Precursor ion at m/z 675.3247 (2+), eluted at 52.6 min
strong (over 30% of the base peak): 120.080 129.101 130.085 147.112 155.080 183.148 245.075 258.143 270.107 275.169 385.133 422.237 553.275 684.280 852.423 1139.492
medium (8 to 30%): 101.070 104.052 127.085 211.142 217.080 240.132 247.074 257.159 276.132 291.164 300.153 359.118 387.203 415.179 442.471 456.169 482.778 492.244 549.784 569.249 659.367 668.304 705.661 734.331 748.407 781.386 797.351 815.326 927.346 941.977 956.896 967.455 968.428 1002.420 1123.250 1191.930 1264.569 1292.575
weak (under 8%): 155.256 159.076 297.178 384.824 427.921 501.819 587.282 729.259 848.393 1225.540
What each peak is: 147.112 is y1 +K | 275.169 is y2 +Q | 422.237 is y3 +F | 553.275 is y4 +M | 668.304 is y5 +D | 781.386 is y6 +L | 852.423 is y7 +A | 967.455 is y8 +N(deam) | 1139.492 is y10 +GD | 211.142 is b2 +LP | 569.249 is b6 | 797.351 is b8 +LD | 129.101 is y1-H2O | 130.085 is y1-NH3 | 257.159 is y2-H2O | 258.143 is y2-NH3 | 183.148 is a2 | 127.085 is internal PG-CO | 155.080 is internal PG | 247.074 is internal DM | 270.107 is internal PGD | 276.132 is internal FQ | 300.153 is internal N(deam)AL | 359.118 is internal GDN(deam)A | 385.133 is internal PGDN(deam) | 415.179 is internal DN(deam)AL | 456.169 is internal PGDN(deam)A | 101.070 is imm. Q | 104.052 is imm. M | 120.080 is imm. F
Matches:
1) LPGDN(deam)ALDMFQK 99%
Modifications: deamidation on N5
Elemental formula: C59H92N14O20S
Mass error: +1.1 ppm
Matched intensity: 71%
Bonds covered: 9 of 11
Protein: Polyunsaturated fatty acid lipoxygenase ALOX12 (ALOX12, P18054)
Organism: Homo sapiens
Stretches of unproven order: L1-P2, G3-D4

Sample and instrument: Biological source: Homo sapiens. The protease used was trypsin. Method used for fragmentation: HCD.